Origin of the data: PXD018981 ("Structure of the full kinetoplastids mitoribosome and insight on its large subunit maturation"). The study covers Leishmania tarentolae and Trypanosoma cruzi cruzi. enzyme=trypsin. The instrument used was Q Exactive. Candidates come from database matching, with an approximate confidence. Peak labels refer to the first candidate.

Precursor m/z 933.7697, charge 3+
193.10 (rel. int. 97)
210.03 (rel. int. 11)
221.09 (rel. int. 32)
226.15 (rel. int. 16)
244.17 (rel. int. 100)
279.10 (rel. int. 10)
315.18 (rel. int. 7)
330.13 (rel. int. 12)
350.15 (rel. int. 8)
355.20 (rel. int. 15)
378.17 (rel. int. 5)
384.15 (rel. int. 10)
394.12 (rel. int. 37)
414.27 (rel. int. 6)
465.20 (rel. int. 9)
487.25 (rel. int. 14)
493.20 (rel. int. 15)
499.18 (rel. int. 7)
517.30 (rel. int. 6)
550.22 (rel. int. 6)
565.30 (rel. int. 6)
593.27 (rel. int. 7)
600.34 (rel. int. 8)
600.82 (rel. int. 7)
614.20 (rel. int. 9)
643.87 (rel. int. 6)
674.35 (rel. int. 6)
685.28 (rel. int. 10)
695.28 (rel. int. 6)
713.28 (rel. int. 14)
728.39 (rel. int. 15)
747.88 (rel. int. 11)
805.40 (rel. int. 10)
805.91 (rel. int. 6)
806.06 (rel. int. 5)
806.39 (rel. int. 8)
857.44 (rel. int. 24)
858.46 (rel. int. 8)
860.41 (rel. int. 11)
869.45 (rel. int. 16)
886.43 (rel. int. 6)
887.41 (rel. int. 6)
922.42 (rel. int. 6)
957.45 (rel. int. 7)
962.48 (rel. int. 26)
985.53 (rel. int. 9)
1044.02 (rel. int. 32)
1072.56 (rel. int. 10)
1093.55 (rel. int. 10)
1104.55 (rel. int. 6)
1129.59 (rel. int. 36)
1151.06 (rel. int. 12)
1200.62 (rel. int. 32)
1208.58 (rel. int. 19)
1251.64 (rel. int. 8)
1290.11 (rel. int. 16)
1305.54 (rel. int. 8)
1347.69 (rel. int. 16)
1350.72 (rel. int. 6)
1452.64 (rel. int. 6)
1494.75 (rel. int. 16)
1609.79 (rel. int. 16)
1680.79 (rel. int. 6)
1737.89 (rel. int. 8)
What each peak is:
y2+: 244.17
a2+: 193.10
YDD internal: 394.12
y10+: 1129.59
y17++: 1044.02
b2+: 221.09
y11+: 1200.62
y16++: 962.48
y7+: 857.44
y20++: 1208.58
y15++: 869.45
y21++: 1290.11
y13+: 1494.75
y12+: 1347.69
y14+: 1609.79
y2-H2O+: 226.15
y3-H2O+: 355.20
y6+: 728.39
y4+: 487.25
b6+: 713.28
y19++: 1151.06
DDV internal: 330.13
y21+++: 860.41
y13++: 747.88
YD internal: 279.10
y18++: 1093.55
y14++: 805.40
y9+: 1072.56
a6+: 685.28
b3+: 384.15
y8+: 985.53
b5+: 614.20
YW internal: 350.15
b10+: 1305.54
y15+: 1737.89
y5+: 600.34
b4+: 499.18
WK internal: 315.18
y11++: 600.82
YWKD internal: 593.27
y12++: 674.35
y10++: 565.30
DVY internal: 378.17
Possible identities:
1. GYYDDVYWKDFFAGSKEQLNEPK (confidence 0.99)
PTMs: none
Theoretical neutral mass: 2798.2864 Da
Error: +0.3 ppm
Bond coverage: 19 of 22
Protein: Uncharacterized protein (LtaPh_3618400, A0A640KW77)
Position in protein: 342-364
Protein's organism: Leishmania tarentolae
Neutral mass: 2798.287 Da
Order not fixed by the main ion series: G1-Y2, N20-E21, P22-K23